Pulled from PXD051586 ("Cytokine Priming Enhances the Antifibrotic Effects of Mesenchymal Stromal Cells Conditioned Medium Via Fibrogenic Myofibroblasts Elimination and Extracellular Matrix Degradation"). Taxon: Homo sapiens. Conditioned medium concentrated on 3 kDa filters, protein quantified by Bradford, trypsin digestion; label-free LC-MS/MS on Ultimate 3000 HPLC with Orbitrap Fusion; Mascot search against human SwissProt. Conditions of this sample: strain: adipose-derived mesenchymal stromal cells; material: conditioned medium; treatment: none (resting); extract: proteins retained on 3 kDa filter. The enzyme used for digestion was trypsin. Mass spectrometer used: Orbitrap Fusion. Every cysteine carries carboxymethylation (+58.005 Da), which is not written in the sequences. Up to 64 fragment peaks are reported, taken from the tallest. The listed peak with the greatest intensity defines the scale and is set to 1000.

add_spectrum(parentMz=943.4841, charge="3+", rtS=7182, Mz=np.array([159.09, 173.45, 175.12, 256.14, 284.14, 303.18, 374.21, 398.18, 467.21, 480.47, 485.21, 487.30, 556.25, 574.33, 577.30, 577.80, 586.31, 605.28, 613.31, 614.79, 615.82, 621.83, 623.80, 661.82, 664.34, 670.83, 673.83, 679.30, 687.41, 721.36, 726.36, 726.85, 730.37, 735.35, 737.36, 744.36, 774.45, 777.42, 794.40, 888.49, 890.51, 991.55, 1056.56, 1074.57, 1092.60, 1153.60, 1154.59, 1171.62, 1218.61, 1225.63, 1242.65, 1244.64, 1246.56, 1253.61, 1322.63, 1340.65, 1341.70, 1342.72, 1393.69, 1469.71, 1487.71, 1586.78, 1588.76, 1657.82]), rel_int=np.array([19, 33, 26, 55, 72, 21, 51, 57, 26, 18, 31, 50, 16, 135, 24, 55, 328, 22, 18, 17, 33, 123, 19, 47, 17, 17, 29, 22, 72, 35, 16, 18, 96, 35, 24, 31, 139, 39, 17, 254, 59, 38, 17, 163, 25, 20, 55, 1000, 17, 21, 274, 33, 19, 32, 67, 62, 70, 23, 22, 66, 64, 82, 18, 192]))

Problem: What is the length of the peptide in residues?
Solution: Its length is 25 residues.

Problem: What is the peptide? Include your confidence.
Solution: {"LQDGLLHITTCSFVAPWNSLSLAQR": "confident, 98%"}

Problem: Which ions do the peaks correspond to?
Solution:
  175.12 y_1
  303.18 y_2
  374.21 y_3
  487.30 y_4
  574.33 y_5
  687.41 y_6
  774.45 y_7
  888.49 y_8
  1074.57 y_9
  1171.62 y_10
  586.31 y_10++
  1242.65 y_11
  621.83 y_11++
  777.42 b_7
  890.51 b_8
  991.55 b_9
  1092.60 b_10
  1253.61 b_11
  1340.65 b_12
  670.83 b_12++
  1487.71 b_13
  744.36 b_13++
  1586.78 b_14
  1657.82 b_15
  1056.56 y_9-H2O
  1153.60 y_10-H2O
  1154.59 y_10-NH3
  577.30 y_10-H2O++
  577.80 y_10-NH3++
  1225.63 y_11-NH3
  613.31 y_11-NH3++
  1322.63 b_12-H2O
  661.82 b_12-H2O++
  1469.71 b_13-H2O
  735.35 b_13-H2O++
  256.14 PW-CO internal
  284.14 PW internal
  398.18 PWN internal
  485.21 PWNS internal
  159.09 imm(W)

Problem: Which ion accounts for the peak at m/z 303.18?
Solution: Peak at m/z 303.18, assigned y_2: the last 2 residues (QR), charge 1+.

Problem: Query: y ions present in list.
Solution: y1, y2, y3, y4, y5, y6, y7, y8, y9, y10 and y11.

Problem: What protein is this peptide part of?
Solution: Metalloproteinase inhibitor 1 (TIMP1, P01033), residues 112 to 136.